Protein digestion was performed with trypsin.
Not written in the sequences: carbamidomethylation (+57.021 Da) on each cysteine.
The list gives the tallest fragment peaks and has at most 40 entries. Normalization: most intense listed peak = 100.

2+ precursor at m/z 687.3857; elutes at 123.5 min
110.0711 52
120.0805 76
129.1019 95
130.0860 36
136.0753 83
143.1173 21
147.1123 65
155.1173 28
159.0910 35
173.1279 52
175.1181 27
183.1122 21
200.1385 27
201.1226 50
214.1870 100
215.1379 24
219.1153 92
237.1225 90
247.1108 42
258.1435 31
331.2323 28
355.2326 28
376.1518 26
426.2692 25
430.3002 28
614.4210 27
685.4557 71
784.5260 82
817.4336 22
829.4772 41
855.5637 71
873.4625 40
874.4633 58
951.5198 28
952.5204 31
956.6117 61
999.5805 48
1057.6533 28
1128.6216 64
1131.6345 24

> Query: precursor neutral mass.
Multiplying (m/z − 1.00728) by 2 gives a neutral mass of 1372.757 Da.

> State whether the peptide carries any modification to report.
The answer is no.

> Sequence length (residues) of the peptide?
Length: 15 residues.

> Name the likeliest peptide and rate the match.
GGSDTTAVALAVALK
Certainty: secure, 99%

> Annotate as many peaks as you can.
m/z 129.1019: y1-H2O+
m/z 784.5260: y8+
m/z 855.5637: y9+
m/z 685.4557: y7+
m/z 147.1123: y1+
m/z 956.6117: y10+
m/z 130.0860: y1-NH3+
m/z 355.2326: int(AVAL)
m/z 430.3002: y4+
m/z 331.2323: y3+
m/z 1057.6533: y11+
m/z 614.4210: y6+

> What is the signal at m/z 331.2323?
The ion y3+ gives the peak at m/z 331.2323; it corresponds to the last 3 residues (ALK), charge 1+.

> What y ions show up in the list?
y1, y3, y4, y6, y7, y8, y9, y10 and y11.

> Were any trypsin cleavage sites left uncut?
None.

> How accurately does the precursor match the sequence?
Compared with the calculated m/z (687.3854), the error amounts to +0.5 ppm.